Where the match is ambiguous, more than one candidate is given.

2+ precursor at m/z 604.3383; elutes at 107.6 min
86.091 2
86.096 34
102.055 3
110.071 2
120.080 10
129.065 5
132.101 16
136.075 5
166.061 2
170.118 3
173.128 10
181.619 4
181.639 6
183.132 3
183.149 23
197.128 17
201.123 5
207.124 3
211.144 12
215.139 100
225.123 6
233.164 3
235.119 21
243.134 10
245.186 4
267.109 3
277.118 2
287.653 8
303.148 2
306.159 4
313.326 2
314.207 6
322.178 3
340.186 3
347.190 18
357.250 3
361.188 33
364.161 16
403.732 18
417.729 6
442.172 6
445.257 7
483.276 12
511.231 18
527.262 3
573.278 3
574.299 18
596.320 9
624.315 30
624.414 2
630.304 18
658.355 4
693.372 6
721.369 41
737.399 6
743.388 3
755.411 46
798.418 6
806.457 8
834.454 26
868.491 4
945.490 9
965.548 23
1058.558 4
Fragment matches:
- a2, 215.139
- y6, 755.411
- internal-PLPHEF, 721.369
- Imm-L/I, 86.096
- internal-PHEFI, 624.315
- internal-IP-28, 183.149
- y8, 965.548
- internal-PH, 235.119
- internal-PLPHE, 574.299
- internal-PHEF, 511.231
- internal-PHE, 364.161
- y1, 132.101
- internal-IP, 211.144
- y8^2, 483.276
- b2, 243.134
- Imm-F, 120.080
- b8-18, 945.490
- internal-PLPH, 445.257
- b2-18, 225.123
- y6-18, 737.399
- b7-18, 798.418
- y5, 658.355
- y2, 245.186
- y7, 868.491
- b9-18, 1058.558
- internal-PH-28, 207.124
- b3, 340.186
- b3-18, 322.178
- internal-HE, 267.109
- a1, 102.055
- internal-HEFI, 527.262
- Imm-H, 110.071
- internal-EF, 277.118
Top hit: EIPLPHEFIL
Chance of being right: 99%
Mods: none
Formula: C59H90N12O15
Calculated mass: 1206.6649 Da
Matched intensity: 67%
Neutral mass: 1206.662 Da
Termini: one end was not made by the enzyme
Order not fixed by the main ion series: E1-I2, H6-F8

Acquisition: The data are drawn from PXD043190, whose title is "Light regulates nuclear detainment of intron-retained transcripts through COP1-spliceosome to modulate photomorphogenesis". Material from Arabidopsis thaliana was analysed. Experimental condition: genotype: DCS2 overexpression (YFP tag); treatment: immunoprecipitation bait DCS2 (YFP tag). The protease here was trypsin. Instrument: Orbitrap Fusion, HCD.